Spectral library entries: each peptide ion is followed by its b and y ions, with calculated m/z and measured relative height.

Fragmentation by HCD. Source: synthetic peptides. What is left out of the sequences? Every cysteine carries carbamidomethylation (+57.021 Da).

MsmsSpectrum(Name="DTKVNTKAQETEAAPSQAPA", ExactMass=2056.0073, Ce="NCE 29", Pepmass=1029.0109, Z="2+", mz_values=np.array([187.108, 258.145, 345.177, 386.203, 444.245, 473.235, 558.288, 570.288, 641.325, 659.336, 673.333, 699.847, 708.852, 712.362, 744.370, 787.431, 792.897, 807.392, 836.413, 858.468, 900.442, 935.961, 942.453, 971.497, 984.487, 986.527, 1115.569, 1216.617, 1345.659, 1416.697, 1487.734]), intensity_values=np.array([96.5, 18.8, 9.4, 4.7, 16.5, 4.7, 11.8, 100.0, 23.5, 7.1, 4.7, 3.5, 7.1, 3.5, 20.0, 14.1, 7.1, 3.5, 7.1, 14.1, 38.8, 84.7, 4.7, 7.1, 5.9, 11.8, 9.4, 5.9, 8.2, 11.8, 43.5]), ion=["y2", "y3", "b3", "y4", "b4", "y5", "b5", "y6", "y7", "b6", "b12++", "y14++", "b13++", "y8", "b14++", "b7", "b15++", "y16++", "b16++", "b8", "b17++", "b18++", "y10", "y19++", "b19++", "b9", "b10", "b11", "b12", "b13", "b14"])

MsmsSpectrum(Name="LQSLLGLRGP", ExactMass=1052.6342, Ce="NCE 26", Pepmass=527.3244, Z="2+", mz_values=np.array([242.150, 329.182, 442.277, 470.782, 499.299, 555.350, 612.383, 725.467, 812.499, 881.557, 940.557]), intensity_values=np.array([39.0, 12.0, 7.0, 6.0, 44.0, 4.0, 28.0, 13.0, 100.0, 5.0, 3.0]), ion=["b2", "b3", "y4", "y9++", "y5", "b5", "y6", "y7", "y8", "b8", "y9"])

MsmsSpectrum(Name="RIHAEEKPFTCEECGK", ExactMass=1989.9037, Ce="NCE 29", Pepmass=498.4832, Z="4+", mz_values=np.array([147.113, 204.129, 239.648, 270.192, 304.169, 321.179, 364.165, 368.690, 370.201, 391.644, 403.884, 407.251, 432.738, 442.168, 457.228, 478.288, 493.208, 500.242, 528.894, 543.256, 554.799, 564.228, 574.580, 605.322, 607.331, 622.250, 628.276, 685.338, 692.797, 736.374, 749.859, 757.319, 782.281, 792.837, 814.380, 864.469, 883.328, 1030.397, 1127.450]), intensity_values=np.array([17.4, 82.6, 30.4, 21.7, 21.7, 4.3, 34.8, 13.0, 21.7, 21.7, 13.0, 100.0, 13.0, 13.0, 17.4, 13.0, 47.8, 21.7, 8.7, 8.7, 13.0, 13.0, 4.3, 17.4, 8.7, 60.9, 17.4, 13.0, 26.1, 17.4, 17.4, 30.4, 69.6, 30.4, 21.7, 8.7, 34.8, 8.7, 30.4]), ion=["y1", "b3++", "b4++", "b2", "b5++", "b8+++", "y3", "b6++", "b9+++", "y6++", "b10+++", "b3", "b7++", "y7++", "b11+++", "b4", "y4", "b12+++", "y13+++", "b13+++", "b9++", "y9++", "y14+++", "b10++", "b5", "y5", "y10++", "b11++", "y11++", "b6", "b12++", "y12++", "y6", "y13++", "b13++", "b7", "y7", "y8", "y9"])

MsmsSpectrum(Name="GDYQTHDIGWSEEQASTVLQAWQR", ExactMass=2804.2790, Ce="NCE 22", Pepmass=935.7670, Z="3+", mz_values=np.array([175.119, 303.178, 489.257, 560.294, 688.353, 759.810, 801.437, 823.840, 859.358, 900.505, 902.874, 930.395, 953.398, 1001.553, 1002.932, 1059.474, 1088.585, 1123.503, 1159.022, 1173.496, 1252.062, 1316.091]), intensity_values=np.array([13.3, 26.7, 40.0, 53.3, 60.0, 6.7, 100.0, 33.3, 66.7, 33.3, 26.7, 53.3, 26.7, 33.3, 33.3, 33.3, 73.3, 6.7, 40.0, 33.3, 13.3, 6.7]), ion=["y1", "y2", "y3", "y4", "y5", "b13++", "y6", "b14++", "b15++", "y7", "b16++", "b8", "b17++", "y8", "b18++", "b19++", "y9", "b20++", "b21++", "b10", "b22++", "b23++"])

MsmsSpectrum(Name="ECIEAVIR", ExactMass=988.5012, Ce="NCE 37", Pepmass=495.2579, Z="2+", mz_values=np.array([175.119, 288.203, 290.081, 387.271, 403.165, 458.309, 587.351, 700.435, 860.466]), intensity_values=np.array([37.0, 17.0, 19.0, 18.0, 2.0, 66.0, 100.0, 59.0, 4.0]), ion=["y1", "y2", "b2", "y3", "b3", "y4", "y5", "y6", "y7"])

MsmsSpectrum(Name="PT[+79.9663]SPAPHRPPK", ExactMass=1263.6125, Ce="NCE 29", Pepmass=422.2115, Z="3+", mz_values=np.array([147.113, 171.113, 244.166, 279.074, 317.693, 341.218, 366.219, 401.738, 450.264, 493.780, 497.319, 534.196, 634.378, 731.431, 802.468, 899.521]), intensity_values=np.array([14.0, 4.0, 16.0, 5.0, 10.0, 33.0, 89.0, 5.0, 52.0, 37.0, 24.0, 13.0, 43.0, 100.0, 26.0, 12.0]), ion=["y1", "y3++", "y2", "b2", "y5++", "y3", "y6++", "y7++", "y8++", "y9++", "y4", "b5", "y5", "y6", "y7", "y8"])

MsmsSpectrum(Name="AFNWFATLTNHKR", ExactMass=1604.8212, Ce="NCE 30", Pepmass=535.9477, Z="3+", mz_values=np.array([175.119, 219.113, 333.156, 384.727, 435.251, 470.770, 544.304, 554.316, 637.344, 655.363, 694.365, 767.899, 768.448, 869.495, 940.532, 1087.601]), intensity_values=np.array([33.3, 49.3, 17.4, 8.7, 27.5, 58.0, 100.0, 11.6, 63.8, 44.9, 97.1, 7.2, 27.5, 34.8, 46.4, 31.9]), ion=["y1", "b2", "b3", "y6++", "y7++", "y8++", "y9++", "y4", "y10++", "y5", "y11++", "y12++", "y6", "y7", "y8", "y9"])

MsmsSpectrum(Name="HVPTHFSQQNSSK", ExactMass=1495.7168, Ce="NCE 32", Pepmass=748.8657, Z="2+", mz_values=np.array([237.135, 435.220, 531.752, 582.276, 630.802, 680.336, 778.369, 925.437, 1062.512, 1163.544, 1260.597]), intensity_values=np.array([79.0, 2.0, 6.0, 3.0, 29.0, 5.0, 10.0, 11.0, 7.0, 4.0, 100.0]), ion=["b2", "y4", "y9++", "y10++", "y11++", "y12++", "y7", "y8", "b9", "y10", "y11"])

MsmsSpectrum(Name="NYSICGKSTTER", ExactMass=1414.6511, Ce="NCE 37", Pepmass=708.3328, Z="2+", mz_values=np.array([175.119, 278.114, 304.162, 361.196, 365.146, 389.706, 405.209, 469.722, 506.257, 526.264, 569.780, 593.289, 651.311, 721.384, 778.405, 938.436, 1051.520, 1138.552]), intensity_values=np.array([27.0, 61.0, 3.0, 1.0, 20.0, 2.0, 5.0, 29.0, 10.0, 6.0, 13.0, 39.0, 6.0, 11.0, 58.0, 100.0, 32.0, 55.0]), ion=["y1", "b2", "y2", "y6++", "b3", "y7++", "y3", "y8++", "y4", "y9++", "y10++", "y5", "y11++", "y6", "y7", "y8", "y9", "y10"])

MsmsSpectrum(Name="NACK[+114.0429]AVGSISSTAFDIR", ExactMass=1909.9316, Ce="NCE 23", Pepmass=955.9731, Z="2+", mz_values=np.array([175.119, 288.203, 346.118, 403.230, 550.298, 588.256, 621.336, 659.293, 722.383, 758.361, 809.415, 815.383, 863.433, 896.447, 898.952, 902.415, 1009.531, 1096.563, 1102.531, 1153.585, 1252.653, 1290.611, 1323.690, 1361.648, 1508.716, 1623.743]), intensity_values=np.array([6.0, 29.0, 7.0, 10.0, 7.0, 14.0, 10.0, 18.0, 11.0, 56.0, 10.0, 9.0, 45.0, 40.0, 22.0, 8.0, 19.0, 21.0, 7.0, 100.0, 36.0, 6.0, 34.0, 5.0, 5.0, 6.0]), ion=["y1", "y2", "b3", "y3", "y4", "b4", "y5", "b5", "y6", "b6", "y7", "b7", "y15++", "y8", "y16++", "b8", "y9", "y10", "b10", "y11", "y12", "b12", "y13", "b13", "b14", "b15"])